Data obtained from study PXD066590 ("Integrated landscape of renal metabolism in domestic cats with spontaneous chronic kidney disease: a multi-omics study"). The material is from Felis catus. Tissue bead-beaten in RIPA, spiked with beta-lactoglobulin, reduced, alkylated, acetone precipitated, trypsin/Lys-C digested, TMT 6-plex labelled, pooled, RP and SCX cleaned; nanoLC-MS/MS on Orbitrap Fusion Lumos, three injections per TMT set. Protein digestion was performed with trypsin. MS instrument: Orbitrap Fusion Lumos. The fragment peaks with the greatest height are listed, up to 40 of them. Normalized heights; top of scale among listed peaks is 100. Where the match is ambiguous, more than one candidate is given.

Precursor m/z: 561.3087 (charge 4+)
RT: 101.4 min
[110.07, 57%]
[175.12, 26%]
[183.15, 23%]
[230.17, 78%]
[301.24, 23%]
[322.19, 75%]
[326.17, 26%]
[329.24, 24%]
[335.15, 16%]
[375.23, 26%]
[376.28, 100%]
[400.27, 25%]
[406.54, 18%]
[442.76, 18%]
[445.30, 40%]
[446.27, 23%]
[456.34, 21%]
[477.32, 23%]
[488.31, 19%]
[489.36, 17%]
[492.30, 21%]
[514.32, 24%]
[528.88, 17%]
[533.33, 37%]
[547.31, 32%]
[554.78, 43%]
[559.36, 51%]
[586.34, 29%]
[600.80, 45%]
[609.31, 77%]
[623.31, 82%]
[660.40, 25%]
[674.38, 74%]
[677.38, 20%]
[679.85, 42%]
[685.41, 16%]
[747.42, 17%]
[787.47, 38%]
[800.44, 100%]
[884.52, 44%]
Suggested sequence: (+229.16)-LNEVDHNGHLPLDLALSR
Est. probability: 99%
Elemental formula: C95[13C]4H161N28[15N]O30; Monoisotopic mass: 2241.2069 Da; Error: -0.5 ppm; Matched intensity: 51%; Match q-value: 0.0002; Source protein: Ankyrin repeat and FYVE domain containing 1 (ANKFY1, A0ABI7XGR6); Position in protein: 269-286; Protein's organism: Felis catus; Residues whose order the peaks leave open: L1-E3, H6-G8, L16-S17
Peak labels: immonium H at 110.07 | y1+ at 175.12 | cleaved tag at 230.17 | internal-PLD at 326.17 | y3+ at 375.23 | y8++ at 442.76 | y4+ at 446.27 | b8++ at 554.78 | y5+ at 559.36 | b3+ at 586.34 | b9++ at 623.31 | y6+ at 674.38 | b10++ at 679.85 | b4+ at 685.41 | y7+ at 787.47 | b5+ at 800.44 | y8+ at 884.52